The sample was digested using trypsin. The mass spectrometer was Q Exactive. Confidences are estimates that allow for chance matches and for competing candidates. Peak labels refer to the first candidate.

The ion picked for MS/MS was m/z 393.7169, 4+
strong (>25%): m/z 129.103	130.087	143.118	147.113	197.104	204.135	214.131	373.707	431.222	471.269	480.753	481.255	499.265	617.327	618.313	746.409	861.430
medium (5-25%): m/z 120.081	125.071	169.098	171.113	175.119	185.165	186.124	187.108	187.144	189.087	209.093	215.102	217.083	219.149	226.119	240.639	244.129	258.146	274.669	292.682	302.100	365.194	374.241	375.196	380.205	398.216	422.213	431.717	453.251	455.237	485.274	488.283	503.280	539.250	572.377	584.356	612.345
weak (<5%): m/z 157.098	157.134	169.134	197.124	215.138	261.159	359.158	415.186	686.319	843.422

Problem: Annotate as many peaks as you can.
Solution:
129.103: y1-H2O
130.087: y1-NH3
143.118: internal-GL-CO
147.113: y1
171.113: internal-GL
186.124: y2-H2O
187.108: y2-NH3
187.144: internal-TI-CO
189.087: internal-ST
197.104: b2-NH3
204.135: y2
214.131: b2
215.102: internal-VD
215.138: internal-TI
244.129: internal-DK
302.100: internal-DEG
359.158: internal-DKD
365.194: y7-NH3 2+
373.707: y7 2+
374.241: y4
380.205: b4-H2O
398.216: b4
415.186: internal-DEGL
422.213: y8-H2O 2+
431.222: y8 2+
471.269: a5
480.753: y9 2+
481.255: b5-H2O
485.274: y5-H2O
499.265: b5
503.280: y5
584.356: a6
612.345: b6
618.313: y6
746.409: y7
843.422: y8-H2O
861.430: y8

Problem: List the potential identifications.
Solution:
1. GRPSTIVDKDEGLGK 99%

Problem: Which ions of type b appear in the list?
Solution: b2, b4, b5 and b6.